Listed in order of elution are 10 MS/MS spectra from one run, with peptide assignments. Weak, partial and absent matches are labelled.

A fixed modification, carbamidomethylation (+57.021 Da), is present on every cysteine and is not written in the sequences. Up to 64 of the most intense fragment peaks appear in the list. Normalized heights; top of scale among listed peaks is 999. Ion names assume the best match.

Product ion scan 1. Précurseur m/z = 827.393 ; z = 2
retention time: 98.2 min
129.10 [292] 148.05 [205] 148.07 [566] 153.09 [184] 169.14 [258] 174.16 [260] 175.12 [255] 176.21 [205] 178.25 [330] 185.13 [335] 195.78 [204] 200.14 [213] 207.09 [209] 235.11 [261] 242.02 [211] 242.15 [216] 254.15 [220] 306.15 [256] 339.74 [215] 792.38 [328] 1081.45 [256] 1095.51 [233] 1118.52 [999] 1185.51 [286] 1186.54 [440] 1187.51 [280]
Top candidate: unknown
Measured neutral mass: 1652.771 Da

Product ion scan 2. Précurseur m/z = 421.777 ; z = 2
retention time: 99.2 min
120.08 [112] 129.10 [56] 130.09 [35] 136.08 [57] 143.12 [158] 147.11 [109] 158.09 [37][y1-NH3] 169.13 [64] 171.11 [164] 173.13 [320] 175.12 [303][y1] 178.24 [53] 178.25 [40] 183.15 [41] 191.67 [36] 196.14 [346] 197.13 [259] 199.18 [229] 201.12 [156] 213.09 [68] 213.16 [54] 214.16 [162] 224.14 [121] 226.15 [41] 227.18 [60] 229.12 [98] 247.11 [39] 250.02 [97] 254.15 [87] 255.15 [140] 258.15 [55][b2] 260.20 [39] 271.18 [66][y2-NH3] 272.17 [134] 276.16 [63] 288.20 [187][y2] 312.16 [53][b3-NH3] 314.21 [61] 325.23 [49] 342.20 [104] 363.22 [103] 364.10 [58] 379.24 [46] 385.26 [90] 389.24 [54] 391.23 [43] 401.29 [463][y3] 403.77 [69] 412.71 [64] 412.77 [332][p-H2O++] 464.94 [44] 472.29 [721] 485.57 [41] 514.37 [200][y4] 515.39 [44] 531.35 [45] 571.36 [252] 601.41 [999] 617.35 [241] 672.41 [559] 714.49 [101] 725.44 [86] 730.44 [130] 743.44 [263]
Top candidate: KEALLLR (speculative); alternatively KEAILLR (speculative)
Measured neutral mass: 841.539 Da

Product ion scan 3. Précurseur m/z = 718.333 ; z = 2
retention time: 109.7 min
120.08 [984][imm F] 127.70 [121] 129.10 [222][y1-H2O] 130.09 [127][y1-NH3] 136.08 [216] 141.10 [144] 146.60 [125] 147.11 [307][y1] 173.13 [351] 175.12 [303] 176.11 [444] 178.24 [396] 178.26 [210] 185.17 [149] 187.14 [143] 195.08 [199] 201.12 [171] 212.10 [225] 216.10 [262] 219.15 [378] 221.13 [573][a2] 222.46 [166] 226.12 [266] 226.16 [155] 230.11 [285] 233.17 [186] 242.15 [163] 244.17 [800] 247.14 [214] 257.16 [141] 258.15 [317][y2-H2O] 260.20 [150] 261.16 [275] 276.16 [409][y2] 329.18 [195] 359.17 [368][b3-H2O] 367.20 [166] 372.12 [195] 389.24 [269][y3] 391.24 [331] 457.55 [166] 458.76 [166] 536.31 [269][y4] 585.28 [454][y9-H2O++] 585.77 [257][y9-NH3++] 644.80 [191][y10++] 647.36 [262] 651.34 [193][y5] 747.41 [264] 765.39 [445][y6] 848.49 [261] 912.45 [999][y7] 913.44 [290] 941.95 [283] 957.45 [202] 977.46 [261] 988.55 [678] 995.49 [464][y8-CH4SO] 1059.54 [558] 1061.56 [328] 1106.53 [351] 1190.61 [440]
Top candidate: FTQM(ox)FNDFLEK (firm)
Bonds covered: 8 of 10
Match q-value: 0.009
Measured neutral mass: 1434.651 Da
Order not shown by the fragments: T2-M4

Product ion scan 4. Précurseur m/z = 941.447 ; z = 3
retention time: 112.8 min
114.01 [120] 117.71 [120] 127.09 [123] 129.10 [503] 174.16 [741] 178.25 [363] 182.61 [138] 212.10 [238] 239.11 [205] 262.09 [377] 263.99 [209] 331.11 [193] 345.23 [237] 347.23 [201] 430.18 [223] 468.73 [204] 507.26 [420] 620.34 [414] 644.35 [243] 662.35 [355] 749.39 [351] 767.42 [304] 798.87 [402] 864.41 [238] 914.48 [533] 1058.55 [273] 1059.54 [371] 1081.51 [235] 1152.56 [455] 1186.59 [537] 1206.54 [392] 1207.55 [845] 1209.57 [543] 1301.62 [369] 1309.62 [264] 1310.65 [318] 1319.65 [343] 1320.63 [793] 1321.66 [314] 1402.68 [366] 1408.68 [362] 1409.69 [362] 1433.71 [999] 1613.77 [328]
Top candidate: not identified
Measured neutral mass: 2821.319 Da

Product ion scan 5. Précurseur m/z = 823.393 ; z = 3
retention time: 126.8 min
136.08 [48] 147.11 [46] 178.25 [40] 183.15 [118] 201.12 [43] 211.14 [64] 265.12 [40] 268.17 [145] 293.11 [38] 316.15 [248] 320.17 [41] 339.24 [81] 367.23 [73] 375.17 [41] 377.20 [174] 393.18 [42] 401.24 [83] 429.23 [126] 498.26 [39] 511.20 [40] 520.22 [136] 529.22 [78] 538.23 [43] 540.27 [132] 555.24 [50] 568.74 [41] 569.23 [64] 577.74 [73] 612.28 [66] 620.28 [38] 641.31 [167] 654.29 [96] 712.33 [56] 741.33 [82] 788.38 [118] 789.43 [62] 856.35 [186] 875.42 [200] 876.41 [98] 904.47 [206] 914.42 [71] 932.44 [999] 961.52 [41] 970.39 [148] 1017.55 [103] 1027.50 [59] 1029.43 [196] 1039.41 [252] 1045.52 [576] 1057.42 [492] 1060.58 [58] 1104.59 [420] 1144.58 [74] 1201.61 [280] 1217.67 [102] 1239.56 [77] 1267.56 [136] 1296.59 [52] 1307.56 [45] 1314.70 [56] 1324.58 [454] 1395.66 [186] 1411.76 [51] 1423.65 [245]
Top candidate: unassigned
Measured neutral mass: 2467.157 Da

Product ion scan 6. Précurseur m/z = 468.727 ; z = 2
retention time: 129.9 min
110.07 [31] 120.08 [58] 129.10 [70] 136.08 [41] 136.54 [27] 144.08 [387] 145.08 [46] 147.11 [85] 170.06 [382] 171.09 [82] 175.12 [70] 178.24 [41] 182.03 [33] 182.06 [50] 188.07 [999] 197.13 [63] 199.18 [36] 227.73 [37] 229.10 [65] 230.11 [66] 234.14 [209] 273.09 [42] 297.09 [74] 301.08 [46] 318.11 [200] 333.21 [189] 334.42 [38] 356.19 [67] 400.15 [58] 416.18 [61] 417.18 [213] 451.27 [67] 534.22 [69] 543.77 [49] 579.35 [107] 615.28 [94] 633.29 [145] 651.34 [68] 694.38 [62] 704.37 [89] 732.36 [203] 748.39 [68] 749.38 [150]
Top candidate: unknown
Measured neutral mass: 935.439 Da

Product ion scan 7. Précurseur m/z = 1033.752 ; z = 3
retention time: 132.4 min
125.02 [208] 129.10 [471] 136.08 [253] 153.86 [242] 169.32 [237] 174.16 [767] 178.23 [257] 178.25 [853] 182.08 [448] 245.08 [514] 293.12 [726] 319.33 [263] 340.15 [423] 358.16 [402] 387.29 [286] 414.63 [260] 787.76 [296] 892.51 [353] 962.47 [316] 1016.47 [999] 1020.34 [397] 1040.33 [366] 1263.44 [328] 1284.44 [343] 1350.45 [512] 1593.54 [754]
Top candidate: no reliable match
Measured neutral mass: 3098.234 Da

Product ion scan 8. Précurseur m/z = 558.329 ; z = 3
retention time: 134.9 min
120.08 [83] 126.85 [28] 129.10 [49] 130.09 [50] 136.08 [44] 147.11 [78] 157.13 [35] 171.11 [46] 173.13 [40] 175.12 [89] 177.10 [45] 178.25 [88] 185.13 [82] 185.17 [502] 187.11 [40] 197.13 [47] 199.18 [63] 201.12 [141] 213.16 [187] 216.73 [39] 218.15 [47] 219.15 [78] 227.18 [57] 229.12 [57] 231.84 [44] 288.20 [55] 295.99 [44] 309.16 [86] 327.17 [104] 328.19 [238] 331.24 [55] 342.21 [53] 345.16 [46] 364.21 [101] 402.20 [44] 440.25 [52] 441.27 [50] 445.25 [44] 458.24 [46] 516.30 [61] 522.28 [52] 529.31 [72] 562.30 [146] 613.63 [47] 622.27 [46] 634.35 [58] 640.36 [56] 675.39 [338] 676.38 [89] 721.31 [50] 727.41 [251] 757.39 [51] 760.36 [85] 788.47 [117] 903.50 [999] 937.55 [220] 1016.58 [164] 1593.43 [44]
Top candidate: no reliable match
Measured neutral mass: 1671.965 Da

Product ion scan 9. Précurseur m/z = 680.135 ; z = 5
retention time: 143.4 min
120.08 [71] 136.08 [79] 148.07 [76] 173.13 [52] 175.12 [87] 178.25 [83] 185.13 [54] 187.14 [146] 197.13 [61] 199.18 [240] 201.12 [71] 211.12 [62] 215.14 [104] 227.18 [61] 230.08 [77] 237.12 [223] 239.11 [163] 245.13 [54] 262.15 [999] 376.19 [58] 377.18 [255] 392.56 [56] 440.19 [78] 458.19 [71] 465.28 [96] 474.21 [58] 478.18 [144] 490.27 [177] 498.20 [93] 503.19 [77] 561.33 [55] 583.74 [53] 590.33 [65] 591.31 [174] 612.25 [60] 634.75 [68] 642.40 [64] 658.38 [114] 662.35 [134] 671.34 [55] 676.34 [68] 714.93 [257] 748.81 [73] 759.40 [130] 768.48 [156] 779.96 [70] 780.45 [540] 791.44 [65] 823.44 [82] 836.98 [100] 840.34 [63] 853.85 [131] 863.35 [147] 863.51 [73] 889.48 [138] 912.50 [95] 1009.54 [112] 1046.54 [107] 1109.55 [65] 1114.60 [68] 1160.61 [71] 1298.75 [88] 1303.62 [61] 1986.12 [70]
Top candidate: not identified
Measured neutral mass: 3395.639 Da

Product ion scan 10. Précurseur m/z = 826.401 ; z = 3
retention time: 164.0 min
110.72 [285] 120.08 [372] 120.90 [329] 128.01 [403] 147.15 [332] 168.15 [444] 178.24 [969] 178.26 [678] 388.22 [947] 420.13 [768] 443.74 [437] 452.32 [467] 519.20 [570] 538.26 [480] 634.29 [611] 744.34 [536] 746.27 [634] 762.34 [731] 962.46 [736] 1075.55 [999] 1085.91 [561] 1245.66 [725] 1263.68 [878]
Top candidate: unidentified
Measured neutral mass: 2476.181 Da

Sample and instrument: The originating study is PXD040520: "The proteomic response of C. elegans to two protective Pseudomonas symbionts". The sample analysed here came from Caenorhabditis elegans. The sample: material: whole body; genotype: wild type; treatment: Escherichia coli OP50 (control); time: 12 h post L4 (young adult); medium: peptone-free medium plates. Protease: trypsin. Setup: Orbitrap Fusion Lumos, HCD.